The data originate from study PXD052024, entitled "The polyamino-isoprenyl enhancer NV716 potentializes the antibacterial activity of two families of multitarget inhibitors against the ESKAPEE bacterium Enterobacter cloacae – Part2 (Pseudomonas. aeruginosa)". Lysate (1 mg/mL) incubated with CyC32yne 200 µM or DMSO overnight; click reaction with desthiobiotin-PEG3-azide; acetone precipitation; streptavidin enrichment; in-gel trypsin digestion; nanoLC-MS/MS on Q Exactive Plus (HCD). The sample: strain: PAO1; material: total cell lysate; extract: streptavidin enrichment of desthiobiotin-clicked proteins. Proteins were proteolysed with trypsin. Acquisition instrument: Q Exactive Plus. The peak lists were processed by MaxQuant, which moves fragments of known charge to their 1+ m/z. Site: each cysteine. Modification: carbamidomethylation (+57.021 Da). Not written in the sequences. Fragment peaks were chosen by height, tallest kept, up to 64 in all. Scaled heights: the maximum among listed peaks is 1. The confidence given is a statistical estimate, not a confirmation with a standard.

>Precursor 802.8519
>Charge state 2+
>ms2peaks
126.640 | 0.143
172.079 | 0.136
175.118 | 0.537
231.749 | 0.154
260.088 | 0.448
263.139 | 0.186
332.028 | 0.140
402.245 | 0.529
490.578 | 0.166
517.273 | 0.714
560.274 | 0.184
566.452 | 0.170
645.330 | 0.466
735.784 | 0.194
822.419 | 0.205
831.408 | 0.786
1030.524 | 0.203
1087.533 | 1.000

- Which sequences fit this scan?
  SGDEEGAQWQDGAVR, probability 99%

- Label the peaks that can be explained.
  - 175.118: y(1)
- 260.088: b(3)
- 402.245: y(4)
- 517.273: y(5)
- 645.330: y(6)
- 831.408: y(7)
- 1030.524: y(9)
- 1087.533: y(10)

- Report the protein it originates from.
  3-methylmercaptopropionyl-CoA dehydrogenase (GNQ48_29880, A0A0M4N6U9), residues 61 to 75; number of other genes with the same peptide: 8.